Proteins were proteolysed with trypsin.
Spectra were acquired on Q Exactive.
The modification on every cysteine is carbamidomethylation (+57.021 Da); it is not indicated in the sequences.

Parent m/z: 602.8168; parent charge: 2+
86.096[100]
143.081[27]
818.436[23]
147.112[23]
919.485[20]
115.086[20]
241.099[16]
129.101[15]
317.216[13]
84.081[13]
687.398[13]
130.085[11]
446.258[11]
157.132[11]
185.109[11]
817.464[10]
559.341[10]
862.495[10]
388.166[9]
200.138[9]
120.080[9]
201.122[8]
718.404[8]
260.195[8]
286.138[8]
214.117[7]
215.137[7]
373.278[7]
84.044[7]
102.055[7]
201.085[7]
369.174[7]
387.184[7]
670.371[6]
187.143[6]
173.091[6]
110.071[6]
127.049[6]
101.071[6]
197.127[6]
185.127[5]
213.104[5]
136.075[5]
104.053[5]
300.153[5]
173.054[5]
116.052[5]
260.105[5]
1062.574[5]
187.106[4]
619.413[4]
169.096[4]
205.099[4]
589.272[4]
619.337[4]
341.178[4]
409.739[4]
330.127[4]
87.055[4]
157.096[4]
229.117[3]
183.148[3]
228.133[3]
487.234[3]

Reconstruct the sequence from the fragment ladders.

Precursor: m/z 602.8168; charge: 2+; neutral mass: 1203.619 Da.

y series, reading in from the C-terminus, initial value water plus a proton (19.018):
y1 147.112: +128.094 = K
y2 260.195: +113.083 = L/I
y3 317.216: +57.021 = G
y4 446.258: +129.042 = E
y5 559.341: +113.083 = L/I
y6 687.398: +128.057 = Q
y7 818.436: +131.038 = M
y8 919.485: +101.049 = T
The gap from the last y ion to the whole peptide (MH+) is 285.14, which corresponds to a gap (could be E + R, or V + W, in either order)

Reading the b ions from the N-terminus, with a proton (1.007) as the start:
b2 173.054: +172.047 = a gap (could be D + G, in either order)
b3 286.138: +113.084 = L/I
b4 387.184: +101.046 = T

From these steps alone: [172.047 Da]LTMQLEGLK. Any L could be I.

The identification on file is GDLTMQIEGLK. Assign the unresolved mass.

Gap 172.047 -> GD (172.048)
The peptide's calculated mass is 1203.617 Da.

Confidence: 99%
Fragment matches:
- 86.096: Imm-L/I
- 818.436: y7
- 147.112: y1
- 919.485: y8
- 129.101: y1-H2O
- 317.216: y3
- 84.081: Imm-K-NH3
- 687.398: y6
- 130.085: y1-NH3
- 446.258: y4
- 559.341: y5
- 201.122: internal-DL-CO
- 260.195: y2
- 286.138: b3
- 215.137: internal-LT
- 84.044: Imm-E-H2O
- 102.055: Imm-E
- 369.174: b4-H2O
- 387.184: b4
- 670.371: y6-NH3
- 187.143: internal-LT-CO
- 101.071: Imm-Q
- 197.127: internal-LT-H2O
- 104.053: Imm-M
- 300.153: internal-IEG
- 173.054: b2
- 260.105: internal-MQ
- 229.117: internal-DL
Probable co-eluting peptide: AAAENEFVLLK [z=2] - b2 143.081, b3 214.117, y3 373.278, y5 619.413, y7 862.495, y9 1062.574